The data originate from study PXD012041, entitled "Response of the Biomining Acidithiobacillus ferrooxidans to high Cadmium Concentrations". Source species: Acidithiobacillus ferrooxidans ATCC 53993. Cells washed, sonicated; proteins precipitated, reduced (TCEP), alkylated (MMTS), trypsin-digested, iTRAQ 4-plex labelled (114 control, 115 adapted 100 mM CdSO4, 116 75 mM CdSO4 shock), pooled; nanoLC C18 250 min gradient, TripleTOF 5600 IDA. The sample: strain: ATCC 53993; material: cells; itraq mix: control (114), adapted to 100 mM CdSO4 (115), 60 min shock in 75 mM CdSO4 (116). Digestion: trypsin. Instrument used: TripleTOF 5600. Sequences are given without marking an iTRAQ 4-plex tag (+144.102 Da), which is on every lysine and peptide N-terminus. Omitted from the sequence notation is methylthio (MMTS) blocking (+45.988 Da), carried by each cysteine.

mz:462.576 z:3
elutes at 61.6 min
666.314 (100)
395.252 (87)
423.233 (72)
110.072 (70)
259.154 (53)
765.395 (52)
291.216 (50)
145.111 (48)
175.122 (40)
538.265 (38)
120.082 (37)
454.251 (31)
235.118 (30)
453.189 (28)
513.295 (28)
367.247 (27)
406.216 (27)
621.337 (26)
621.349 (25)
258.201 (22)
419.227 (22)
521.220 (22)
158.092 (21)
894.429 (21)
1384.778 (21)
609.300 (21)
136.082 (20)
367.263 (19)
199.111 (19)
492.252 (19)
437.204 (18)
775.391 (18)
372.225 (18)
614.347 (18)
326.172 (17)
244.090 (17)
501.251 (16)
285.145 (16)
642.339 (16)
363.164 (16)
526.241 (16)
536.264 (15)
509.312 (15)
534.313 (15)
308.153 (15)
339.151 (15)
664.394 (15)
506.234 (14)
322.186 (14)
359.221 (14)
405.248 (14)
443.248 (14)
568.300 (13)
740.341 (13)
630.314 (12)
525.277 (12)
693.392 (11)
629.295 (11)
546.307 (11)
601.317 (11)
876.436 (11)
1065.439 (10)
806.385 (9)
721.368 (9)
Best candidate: LHPEVGADFTR
Match confidence: 0.99
Alternative assignments: none
PTMs: only the fixed ones
Monoisotopic mass: 1384.7221 Da
Bond coverage: 8 of 10
Source protein: UTP--glucose-1-phosphate uridylyltransferase (galU, Q5U755)
Residues: 272-282
Measured neutral mass: 1384.706 Da
Residues the ladder does not order: L1-H2, F9-T10
Peak labels:
175.122 y1
423.233 y3
538.265 y4
609.300 y5
666.314 y6
765.395 y7
894.429 y8
395.252 b2
621.349 b4
158.092 y1-NH3
406.216 y3-NH3
876.436 y8-H2O
367.263 a2
235.118 HP internal
326.172 PEV internal
110.072 Imm-H
120.082 Imm-F
145.111 cleaved tag